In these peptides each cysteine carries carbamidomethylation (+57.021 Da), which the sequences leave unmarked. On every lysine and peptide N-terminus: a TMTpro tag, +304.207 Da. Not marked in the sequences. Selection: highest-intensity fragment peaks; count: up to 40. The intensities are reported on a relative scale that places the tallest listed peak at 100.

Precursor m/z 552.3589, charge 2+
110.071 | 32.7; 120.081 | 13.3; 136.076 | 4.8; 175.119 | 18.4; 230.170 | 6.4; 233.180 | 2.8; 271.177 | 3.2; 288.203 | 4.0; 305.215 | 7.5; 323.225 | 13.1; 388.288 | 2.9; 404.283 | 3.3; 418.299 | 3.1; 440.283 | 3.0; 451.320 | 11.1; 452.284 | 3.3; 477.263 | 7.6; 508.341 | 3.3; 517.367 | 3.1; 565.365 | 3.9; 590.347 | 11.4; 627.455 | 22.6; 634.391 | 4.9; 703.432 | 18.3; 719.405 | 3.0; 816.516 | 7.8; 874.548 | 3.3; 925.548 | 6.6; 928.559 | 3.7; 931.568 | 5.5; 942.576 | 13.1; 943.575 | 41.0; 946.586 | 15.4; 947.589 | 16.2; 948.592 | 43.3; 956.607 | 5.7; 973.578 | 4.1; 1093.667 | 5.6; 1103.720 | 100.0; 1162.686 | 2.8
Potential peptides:
1. GDIIILR | 0.80
2. GDLLILR | 0.15
Precursor neutral mass: 1102.703 Da
Assigned peaks (top candidate):
110.071 | 32.7 "?"; 120.081 | 13.3 "?"; 136.076 | 4.8 "?"; 175.119 | 18.4 "y1"; 230.170 | 6.4 "?"; 233.180 | 2.8 "?"; 271.177 | 3.2 "y2-NH3"; 288.203 | 4.0 "y2"; 305.215 | 7.5 "whole tag"; 323.225 | 13.1 "?"; 388.288 | 2.9 "?"; 404.283 | 3.3 "?"; 418.299 | 3.1 "?"; 440.283 | 3.0 "?"; 451.320 | 11.1 "?"; 452.284 | 3.3 "?"; 477.263 | 7.6 "b2"; 508.341 | 3.3 "?"; 517.367 | 3.1 "?"; 565.365 | 3.9 "?"; 590.347 | 11.4 "b3"; 627.455 | 22.6 "y5"; 634.391 | 4.9 "?"; 703.432 | 18.3 "b4"; 719.405 | 3.0 "?"; 816.516 | 7.8 "b5"; 874.548 | 3.3 "?"; 925.548 | 6.6 "?"; 928.559 | 3.7 "?"; 931.568 | 5.5 "?"; 942.576 | 13.1 "?"; 943.575 | 41.0 "?"; 946.586 | 15.4 "?"; 947.589 | 16.2 "?"; 948.592 | 43.3 "?"; 956.607 | 5.7 "?"; 973.578 | 4.1 "?"; 1093.667 | 5.6 "?"; 1103.720 | 100.0 "?"; 1162.686 | 2.8 "?"

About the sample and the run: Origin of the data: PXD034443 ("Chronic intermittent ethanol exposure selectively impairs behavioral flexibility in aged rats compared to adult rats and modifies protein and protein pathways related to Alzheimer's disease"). Organism(s): Rattus norvegicus. Conditions of this sample: material: hippocampus; time: young adult (8 weeks old at start); tmt mix: ethanol gavage and water gavage rats; fraction: 6. Peptides were generated by digestion with trypsin. Instrument used: Q Exactive HF.